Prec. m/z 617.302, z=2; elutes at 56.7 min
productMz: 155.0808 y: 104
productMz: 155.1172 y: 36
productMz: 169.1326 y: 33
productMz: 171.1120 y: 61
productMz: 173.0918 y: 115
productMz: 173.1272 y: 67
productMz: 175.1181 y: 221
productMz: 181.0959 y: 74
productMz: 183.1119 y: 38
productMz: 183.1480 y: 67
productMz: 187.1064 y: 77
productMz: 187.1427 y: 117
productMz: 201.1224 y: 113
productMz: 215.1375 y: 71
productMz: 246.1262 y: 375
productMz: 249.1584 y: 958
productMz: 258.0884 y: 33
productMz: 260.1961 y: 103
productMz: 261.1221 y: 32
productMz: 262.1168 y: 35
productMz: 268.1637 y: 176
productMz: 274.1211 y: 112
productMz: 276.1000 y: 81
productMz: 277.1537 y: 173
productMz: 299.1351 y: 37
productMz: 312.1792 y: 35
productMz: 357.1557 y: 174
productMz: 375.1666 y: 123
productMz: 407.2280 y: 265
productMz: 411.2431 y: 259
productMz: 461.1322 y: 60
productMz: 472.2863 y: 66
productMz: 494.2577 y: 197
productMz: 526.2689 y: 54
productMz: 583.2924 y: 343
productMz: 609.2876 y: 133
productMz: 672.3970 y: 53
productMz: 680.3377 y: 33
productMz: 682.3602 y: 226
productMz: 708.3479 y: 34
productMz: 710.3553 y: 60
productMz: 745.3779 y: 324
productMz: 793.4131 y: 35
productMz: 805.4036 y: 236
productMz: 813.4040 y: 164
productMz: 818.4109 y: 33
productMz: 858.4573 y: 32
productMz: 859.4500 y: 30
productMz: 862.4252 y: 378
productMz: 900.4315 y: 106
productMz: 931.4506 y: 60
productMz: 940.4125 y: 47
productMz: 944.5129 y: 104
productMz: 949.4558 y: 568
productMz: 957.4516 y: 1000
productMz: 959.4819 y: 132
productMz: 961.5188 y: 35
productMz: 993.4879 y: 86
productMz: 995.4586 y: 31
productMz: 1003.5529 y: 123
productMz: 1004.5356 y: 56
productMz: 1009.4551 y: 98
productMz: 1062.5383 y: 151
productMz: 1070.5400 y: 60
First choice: YIGSMVGDVHR
Conf.: high, 90%
Modifications: none
Formula: C53H84N16O16S
Monoisotopic mass: 1232.5972 Da
Share of listed intensity explained: 42%
Bond coverage: 10 of 10
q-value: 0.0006
Order not shown by the fragments: none
Labelled peaks:
175.1181	y1
312.1792	y2
411.2431	y3
526.2689	y4
583.2924	y5
682.3602	y6
813.4040	y7
900.4315	y8
957.4516	y9
1070.5400	y10
277.1537	b2
940.4125	y9-NH3
249.1584	a2
258.0884	internal GSM-H2O
276.1000	internal GSM
375.1666	internal GSMV

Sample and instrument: Protease used: trypsin. Analysis was carried out on Q Exactive.